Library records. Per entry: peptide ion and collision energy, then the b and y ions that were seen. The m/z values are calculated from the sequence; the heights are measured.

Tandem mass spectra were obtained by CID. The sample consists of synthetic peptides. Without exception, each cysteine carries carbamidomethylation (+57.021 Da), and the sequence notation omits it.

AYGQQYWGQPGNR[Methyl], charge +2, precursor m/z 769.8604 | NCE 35
<peaks>
360.1990 | 1 y3;
420.1878 | 3 b4;
457.2518 | 100 y4;
548.2463 | 6 b5;
560.2701 | 1 y9^2;
585.3104 | 7 y5;
624.2994 | 2 y10^2;
642.3318 | 45 y6;
652.8102 | 10 y11^2;
711.3097 | 12 b6;
734.3419 | 2 y12^2;
828.4111 | 32 y7;
897.3890 | 18 b7;
954.4105 | 5 b8;
991.4744 | 20 y8;
1082.4690 | 54 b9;
1119.5330 | 12 y9;
1304.6130 | 1 y11;
1350.5862 | 3 b12
</peaks>

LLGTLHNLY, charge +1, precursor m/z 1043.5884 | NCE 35
<peaks>
409.2082 | 2 y3;
546.2671 | 21 y4;
635.3875 | 25 b6;
659.3511 | 5 y5;
749.4304 | 41 b7;
760.3988 | 3 y6;
817.4203 | 25 y7;
862.5145 | 100 b8;
930.5043 | 2 y8
</peaks>

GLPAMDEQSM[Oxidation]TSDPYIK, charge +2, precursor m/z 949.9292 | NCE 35
<peaks>
470.2432 | 2 b5;
520.3130 | 30 y4;
635.3399 | 5 y5;
714.3127 | 2 b7;
722.3719 | 5 y6;
780.8315 | 2 y13^2;
823.4196 | 8 y7;
842.3713 | 6 b8;
864.8764 | 100 y15^2;
921.4185 | 3 y16^2;
929.4033 | 3 b9;
970.4550 | 4 y8;
1057.4871 | 11 y9;
1076.4387 | 5 b10;
1177.4863 | 3 b11;
1185.5457 | 6 y10;
1264.5184 | 4 b12;
1314.5883 | 5 y11;
1379.5454 | 23 b13;
1429.6151 | 10 y12;
1560.6556 | 4 y13;
1639.6615 | 2 b15;
1752.7455 | 6 b16
</peaks>

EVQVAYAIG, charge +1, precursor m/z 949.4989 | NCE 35
<peaks>
527.2824 | 2 b5;
690.3457 | 7 b6;
761.3828 | 32 b7;
874.4669 | 100 b8
</peaks>

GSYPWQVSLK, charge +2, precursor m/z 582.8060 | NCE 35
<peaks>
260.1969 | 1 y2;
308.1241 | 5 b3;
347.2289 | 9 y3;
405.1768 | 2 b4;
429.2476 | 81 y7^2;
446.2973 | 5 y4;
510.7793 | 87 y8^2;
554.2953 | 5 y9^2;
574.3559 | 35 y5;
719.3148 | 3 b6;
760.4352 | 6 y6;
818.3832 | 7 b7;
857.4880 | 100 y7;
905.4152 | 2 b8;
1018.4993 | 3 b9;
1020.5513 | 4 y8
</peaks>

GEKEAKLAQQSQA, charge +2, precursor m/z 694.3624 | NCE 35
<peaks>
218.1135 | 3 y2;
305.1456 | 6 y3;
315.1663 | 3 b3;
433.2041 | 9 y4;
437.2431 | 5 y8^2;
444.2089 | 9 b4;
515.2460 | 12 b5;
542.2933 | 4 b10^2;
561.2627 | 12 y5;
585.8093 | 5 b11^2;
601.3304 | 35 y11^2;
632.2998 | 20 y6;
643.3409 | 19 b6;
649.8386 | 100 b12^2;
665.8517 | 3 y12^2;
745.3839 | 15 y7;
756.4250 | 26 b7;
827.4622 | 40 b8;
873.4789 | 10 y8;
944.5160 | 18 y9;
955.5208 | 19 b9;
1073.5586 | 16 y10;
1083.5793 | 20 b10;
1170.6113 | 11 b11
</peaks>

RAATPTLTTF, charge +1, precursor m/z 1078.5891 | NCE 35
<peaks>
400.2303 | 20 b4;
497.2831 | 5 b5;
598.3307 | 16 b6;
679.3661 | 35 y6;
711.4148 | 21 b7;
780.4138 | 12 y7;
812.4625 | 28 b8;
851.4509 | 13 y8;
913.5101 | 100 b9;
922.4880 | 4 y9
</peaks>

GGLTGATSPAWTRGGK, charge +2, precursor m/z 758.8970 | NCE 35
<peaks>
228.1343 | 2 b3;
261.1557 | 2 y3;
329.1819 | 4 b4;
386.2034 | 2 b5;
417.2568 | 5 y4;
436.7405 | 2 y8^2;
457.2405 | 4 b6;
480.2565 | 2 y9^2;
518.3045 | 16 y5;
530.7803 | 5 y10^2;
558.2882 | 7 b7;
566.2989 | 6 y11^2;
594.8096 | 21 y12^2;
628.8228 | 5 b13^2;
645.3203 | 46 b8;
657.3335 | 2 b14^2;
685.8442 | 3 b15^2;
701.8755 | 11 y14^2;
704.3839 | 16 y6;
730.3862 | 8 y15^2;
742.3730 | 3 b9;
775.4210 | 6 y7;
813.4101 | 2 b10;
872.4737 | 100 y8;
959.5057 | 52 y9;
999.4894 | 3 b11;
1060.5535 | 51 y10;
1100.5371 | 1 b12;
1131.5906 | 11 y11;
1188.6119 | 22 y12;
1256.6382 | 6 b13;
1289.6597 | 4 y13;
1313.6597 | 2 b14;
1370.6812 | 3 b15
</peaks>

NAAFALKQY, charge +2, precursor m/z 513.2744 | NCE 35
<peaks>
182.0812 | 30 y1;
186.0873 | 38 b2;
257.1244 | 53 b3;
310.1397 | 30 y2;
358.7081 | 5 b7^2;
404.1928 | 41 b4;
420.7343 | 10 y7^2;
422.7374 | 25 b8^2;
438.2347 | 59 y3;
456.2529 | 3 y8^2;
475.2299 | 27 b5;
551.3188 | 40 y4;
588.3140 | 57 b6;
622.3559 | 78 y5;
716.4090 | 44 b7;
769.4243 | 100 y6;
840.4614 | 48 y7;
844.4676 | 92 b8
</peaks>

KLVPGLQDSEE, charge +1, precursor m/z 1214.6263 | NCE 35
<peaks>
607.2206 | 1 y5;
608.4130 | 3 b6;
720.3046 | 1 y6;
736.4716 | 4 b7;
851.4985 | 14 b8;
874.3788 | 100 y8;
938.5306 | 4 b9;
973.4473 | 18 y9;
1067.5731 | 14 b10;
1086.5314 | 2 y10
</peaks>

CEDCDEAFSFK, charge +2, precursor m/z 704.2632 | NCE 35
<peaks>
290.0805 | 19 b2;
294.1812 | 9 y2;
364.6843 | 1 y6^2;
381.2133 | 48 y3;
405.1075 | 16 b3;
422.1978 | 4 y7^2;
502.2131 | 5 y8^2;
528.2817 | 31 y4;
559.7266 | 3 y9^2;
565.1381 | 5 b4;
599.3188 | 28 y5;
624.2479 | 2 y10^2;
680.1650 | 20 b5;
728.3614 | 22 y6;
809.2076 | 9 b6;
843.3883 | 27 y7;
880.2448 | 10 b7;
1003.4189 | 30 y8;
1027.3132 | 23 b8;
1114.3452 | 7 b9;
1118.4459 | 100 y9;
1247.4885 | 3 y10;
1261.4136 | 5 b10
</peaks>